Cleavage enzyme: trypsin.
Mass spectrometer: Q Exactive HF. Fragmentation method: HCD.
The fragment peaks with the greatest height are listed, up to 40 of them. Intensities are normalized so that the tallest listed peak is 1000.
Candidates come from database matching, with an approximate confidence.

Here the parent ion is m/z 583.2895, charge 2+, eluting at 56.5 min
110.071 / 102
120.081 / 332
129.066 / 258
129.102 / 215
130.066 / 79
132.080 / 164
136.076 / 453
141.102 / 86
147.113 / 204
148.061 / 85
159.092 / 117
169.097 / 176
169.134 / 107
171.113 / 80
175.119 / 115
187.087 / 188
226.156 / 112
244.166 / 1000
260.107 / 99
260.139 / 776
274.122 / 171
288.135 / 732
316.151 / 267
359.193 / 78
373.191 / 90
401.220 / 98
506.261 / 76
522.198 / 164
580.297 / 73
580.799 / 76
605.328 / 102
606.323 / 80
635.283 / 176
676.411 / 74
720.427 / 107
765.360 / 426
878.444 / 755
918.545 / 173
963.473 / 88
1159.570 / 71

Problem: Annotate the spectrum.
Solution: imm F at 120.08 | y1-H2O+ at 129.10 | y1+ at 147.11 | imm W at 159.09 | y2-H2O+ at 226.16 | y2+ at 244.17 | internal C[Carbamidomethyl]V at 260.11 | a2+ at 260.14 | internal LC[Carbamidomethyl] at 274.12 | b2+ at 288.14 | y3+ at 359.19 | internal LC[Carbamidomethyl]V at 373.19 | b3+ at 401.22 | y4+ at 506.26 | internal C[Carbamidomethyl]VFD at 522.20 | y5+ at 605.33 | y6+ at 765.36 | y7+ at 878.44

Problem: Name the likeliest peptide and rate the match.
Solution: TWLC[Carbamidomethyl]VFDPK, 99%

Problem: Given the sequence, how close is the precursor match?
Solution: We calculate m/z 583.2892, so the error is +0.6 ppm.